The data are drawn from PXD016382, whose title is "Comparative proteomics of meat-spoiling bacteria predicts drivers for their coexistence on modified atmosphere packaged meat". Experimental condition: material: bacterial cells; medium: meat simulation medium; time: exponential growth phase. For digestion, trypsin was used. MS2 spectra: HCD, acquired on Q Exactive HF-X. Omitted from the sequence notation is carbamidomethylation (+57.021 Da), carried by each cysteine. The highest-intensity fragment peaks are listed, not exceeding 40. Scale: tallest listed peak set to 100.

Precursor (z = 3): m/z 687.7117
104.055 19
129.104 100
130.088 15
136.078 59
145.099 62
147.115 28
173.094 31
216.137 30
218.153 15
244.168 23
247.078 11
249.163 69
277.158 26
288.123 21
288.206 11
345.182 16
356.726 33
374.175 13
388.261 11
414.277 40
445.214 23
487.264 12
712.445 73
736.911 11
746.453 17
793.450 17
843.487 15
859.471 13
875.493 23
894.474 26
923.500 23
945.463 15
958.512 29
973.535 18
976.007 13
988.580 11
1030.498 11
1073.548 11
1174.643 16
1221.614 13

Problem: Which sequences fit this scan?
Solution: {"SKEMLNALDALETEKGIAK": "very high"}

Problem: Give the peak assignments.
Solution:
M immonium	104.055
y1-H2O	129.104
y1-NH3	130.088
y1	147.115
b3++	173.094
b2	216.137
y2	218.153
b3	345.182
y4	388.261
y14++	736.911
y7	746.453
y15++	793.450
y8	875.493
y17++	923.500
y9	988.580
b10	1073.548
y11	1174.643

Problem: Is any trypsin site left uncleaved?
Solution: 2 missed: after K2 and K15.